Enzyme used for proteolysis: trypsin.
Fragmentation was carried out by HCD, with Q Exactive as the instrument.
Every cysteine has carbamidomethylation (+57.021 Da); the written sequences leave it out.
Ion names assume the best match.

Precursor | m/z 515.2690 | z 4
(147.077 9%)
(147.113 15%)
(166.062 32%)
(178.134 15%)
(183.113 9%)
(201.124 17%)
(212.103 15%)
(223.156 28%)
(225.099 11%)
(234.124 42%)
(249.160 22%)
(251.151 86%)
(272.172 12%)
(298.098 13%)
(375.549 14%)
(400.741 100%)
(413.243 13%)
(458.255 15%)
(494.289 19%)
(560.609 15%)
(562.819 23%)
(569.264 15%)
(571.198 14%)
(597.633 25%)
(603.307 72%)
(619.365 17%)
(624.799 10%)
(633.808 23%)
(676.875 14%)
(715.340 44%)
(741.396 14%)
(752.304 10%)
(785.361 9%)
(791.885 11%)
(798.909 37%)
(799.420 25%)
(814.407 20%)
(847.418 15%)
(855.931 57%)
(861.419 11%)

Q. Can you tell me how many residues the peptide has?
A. 17 residues.

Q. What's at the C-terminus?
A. The residue is lysine (K).

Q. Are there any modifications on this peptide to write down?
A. No reportable modification.

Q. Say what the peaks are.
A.
| m/z | ion |
|---|---|
| 147.113 | y1 +K |
| 494.289 | y8 2+ |
| 562.819 | y9 2+ +H |
| 375.549 | y9 3+ |
| 619.365 | y10 2+ +I |
| 413.243 | y10 3+ |
| 676.875 | y11 2+ +D |
| 741.396 | y12 2+ +E |
| 798.909 | y13 2+ +D |
| 855.931 | y14 2+ +N |
| 603.307 | y15 3+ +P |
| 251.151 | b2 +LH |
| 847.418 | y14-NH3 2+ |
| 223.156 | a2 |
| 212.103 | int PN |
| 571.198 | int PNDED |

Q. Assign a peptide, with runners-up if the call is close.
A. LHPNDEDIHTANERRLK, almost certain

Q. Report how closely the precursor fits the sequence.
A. The calculated m/z comes out at 515.2673, for an error of +3.2 ppm.

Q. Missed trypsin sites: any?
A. The chain stayed uncut after R14 and R15, which makes 2.

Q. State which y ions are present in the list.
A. y1, y8, y9, y10, y11, y12, y13, y14 and y15.

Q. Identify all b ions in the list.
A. b2.